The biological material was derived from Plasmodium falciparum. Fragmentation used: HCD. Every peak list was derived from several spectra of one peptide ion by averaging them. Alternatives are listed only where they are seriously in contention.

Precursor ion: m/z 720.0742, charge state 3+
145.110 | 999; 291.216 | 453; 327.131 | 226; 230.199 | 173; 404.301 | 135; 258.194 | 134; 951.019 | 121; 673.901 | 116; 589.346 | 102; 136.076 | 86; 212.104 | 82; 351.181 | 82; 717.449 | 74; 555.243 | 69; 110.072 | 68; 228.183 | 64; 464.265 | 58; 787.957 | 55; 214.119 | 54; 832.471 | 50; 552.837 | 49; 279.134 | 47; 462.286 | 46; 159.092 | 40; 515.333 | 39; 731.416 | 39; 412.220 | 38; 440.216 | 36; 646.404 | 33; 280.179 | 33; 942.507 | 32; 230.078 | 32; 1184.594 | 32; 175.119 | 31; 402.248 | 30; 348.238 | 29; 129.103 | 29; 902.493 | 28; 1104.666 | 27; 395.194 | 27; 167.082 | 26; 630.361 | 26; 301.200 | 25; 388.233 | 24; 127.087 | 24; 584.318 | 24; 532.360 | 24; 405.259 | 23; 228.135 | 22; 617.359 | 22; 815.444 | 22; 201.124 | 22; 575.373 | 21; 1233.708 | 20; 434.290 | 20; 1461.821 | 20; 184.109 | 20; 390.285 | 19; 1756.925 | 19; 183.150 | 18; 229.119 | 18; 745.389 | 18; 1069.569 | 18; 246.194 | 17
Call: (+144.10)-IPNDIDLEK(+144.10)DANQLK(+144.10) [secure, 99%]
Monoisotopic mass: 2157.2007 Da; Intensity explained: 67%; Order not fixed by the main ion series: N3-D4, D10-A11
Fragment ions:
m/z 145.110: tag ion
m/z 230.199: a1
m/z 258.194: b1
m/z 291.216: y1
m/z 327.131: internal PND
m/z 404.301: y2
m/z 440.216: internal PNDI
m/z 515.333: y3-NH3
m/z 532.360: y3
m/z 552.837: y7²⁺
m/z 555.243: internal PNDID
m/z 584.318: b4
m/z 617.359: y8²⁺
m/z 630.361: internal DLEK(+144.10)
m/z 646.404: y4
m/z 673.901: y9²⁺
m/z 731.416: y10²⁺
m/z 787.957: y11²⁺
m/z 815.444: y6-NH3
m/z 832.471: y6
m/z 902.493: y13²⁺
m/z 942.507: y14-NH3²⁺
m/z 951.019: y14²⁺
m/z 1104.666: y7
m/z 1233.708: y8
m/z 1461.821: y10